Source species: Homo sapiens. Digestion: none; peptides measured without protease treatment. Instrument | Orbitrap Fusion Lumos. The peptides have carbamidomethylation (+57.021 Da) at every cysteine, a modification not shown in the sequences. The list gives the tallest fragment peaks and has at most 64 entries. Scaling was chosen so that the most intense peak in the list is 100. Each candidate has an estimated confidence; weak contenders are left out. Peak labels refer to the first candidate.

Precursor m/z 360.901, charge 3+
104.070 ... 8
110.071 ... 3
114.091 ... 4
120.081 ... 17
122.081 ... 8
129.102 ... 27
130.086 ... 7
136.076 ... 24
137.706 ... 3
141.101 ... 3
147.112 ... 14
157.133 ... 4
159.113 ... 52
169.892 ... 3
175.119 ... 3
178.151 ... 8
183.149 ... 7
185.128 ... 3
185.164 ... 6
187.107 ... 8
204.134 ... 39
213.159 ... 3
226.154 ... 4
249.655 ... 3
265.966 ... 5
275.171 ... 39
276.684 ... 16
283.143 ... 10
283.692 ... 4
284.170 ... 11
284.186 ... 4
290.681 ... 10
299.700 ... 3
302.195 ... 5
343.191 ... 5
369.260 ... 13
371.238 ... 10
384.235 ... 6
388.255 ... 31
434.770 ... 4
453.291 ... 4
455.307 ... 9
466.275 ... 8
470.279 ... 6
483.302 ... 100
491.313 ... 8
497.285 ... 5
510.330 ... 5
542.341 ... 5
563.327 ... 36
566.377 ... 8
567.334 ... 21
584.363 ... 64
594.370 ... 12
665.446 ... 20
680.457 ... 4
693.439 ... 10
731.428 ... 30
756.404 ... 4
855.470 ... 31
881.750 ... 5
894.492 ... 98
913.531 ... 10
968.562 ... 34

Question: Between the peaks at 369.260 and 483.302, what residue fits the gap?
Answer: For a gap of 114.042, the match is asparagine (N), with residue mass 114.043.

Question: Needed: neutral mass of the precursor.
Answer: Neutral mass = 3 × (m/z − 1.00728) = 1079.681 Da.

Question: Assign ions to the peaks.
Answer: 147.112 (y1), 204.134 (y2), 275.171 (y3), 388.255 (y4), 299.700 (y6(2+)), 434.770 (y8(2+)), 491.313 (y9(2+)), 213.159 (b2), 369.260 (b3), 483.302 (b4), 290.681 (b5(2+)), 693.439 (b6), 129.102 (y1-H2O), 130.086 (y1-NH3), 187.107 (y2-NH3), 466.275 (b4-NH3), 563.327 (b5-NH3), 185.164 (a2), 455.307 (a4), 665.446 (a6), 384.235 (int. LRN)

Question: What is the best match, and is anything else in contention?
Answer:
1. VLRNPLIAGK | 99%

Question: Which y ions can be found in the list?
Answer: y1, y2, y3, y4, y6, y8 and y9.

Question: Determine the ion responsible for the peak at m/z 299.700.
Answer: You are looking at y6(2+) at m/z 299.700, which corresponds to the last 6 residues (PLIAGK), charge 2+.

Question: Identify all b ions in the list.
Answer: b2, b3, b4, b5 and b6.